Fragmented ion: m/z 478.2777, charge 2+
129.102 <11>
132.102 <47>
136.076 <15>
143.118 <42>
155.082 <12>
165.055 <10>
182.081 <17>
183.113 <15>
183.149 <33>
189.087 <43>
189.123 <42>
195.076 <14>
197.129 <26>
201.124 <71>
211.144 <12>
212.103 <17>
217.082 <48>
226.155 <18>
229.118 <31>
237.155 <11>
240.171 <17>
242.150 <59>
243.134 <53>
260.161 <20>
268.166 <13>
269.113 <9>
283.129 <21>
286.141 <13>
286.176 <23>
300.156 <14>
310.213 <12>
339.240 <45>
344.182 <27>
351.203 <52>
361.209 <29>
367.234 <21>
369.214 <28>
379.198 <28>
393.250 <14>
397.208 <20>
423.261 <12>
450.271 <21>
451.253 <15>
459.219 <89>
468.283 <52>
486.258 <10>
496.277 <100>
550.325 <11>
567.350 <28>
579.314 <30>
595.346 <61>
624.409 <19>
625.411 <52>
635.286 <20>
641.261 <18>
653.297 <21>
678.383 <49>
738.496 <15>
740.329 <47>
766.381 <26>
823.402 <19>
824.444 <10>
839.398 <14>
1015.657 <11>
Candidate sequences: {"VEGPIVTQI": 0.99}
Chemical formula: C43H74N10O14
Calculated monoisotopic mass: 954.5386 Da
Bonds covered: 6 of 8
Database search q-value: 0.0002
Protein match: Eukaryotic translation initiation factor 5B (EIF5B, O60841)
Order taken from the database: V1-E2, P4-I5
Peak identities: 496.277 is b5, 201.124 is a2, 595.346 is b6, 242.150 is y2-H2O, 243.134 is y2-NH3, 468.283 is a5, 678.383 is b7-H2O, 132.102 is y1, 229.118 is b2, 361.209 is y3, 567.350 is a6, 344.182 is y3-NH3, 367.234 is internal-GPIV, 260.161 is y2, 397.208 is internal-EGPI, 286.141 is b3, 268.166 is internal-GPI, 310.213 is internal-PIV

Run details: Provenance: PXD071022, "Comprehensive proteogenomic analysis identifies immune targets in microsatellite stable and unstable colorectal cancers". The sample comes from Homo sapiens. The sample: material: primary tumor tissue (large intestine); clinical group: mucinous adenocarcinoma; extract: HLA class I peptides (W6/32 immunoprecipitation). Take into account that no protease digestion was applied to these peptides. Mass spectrometer used: Orbitrap Ascend.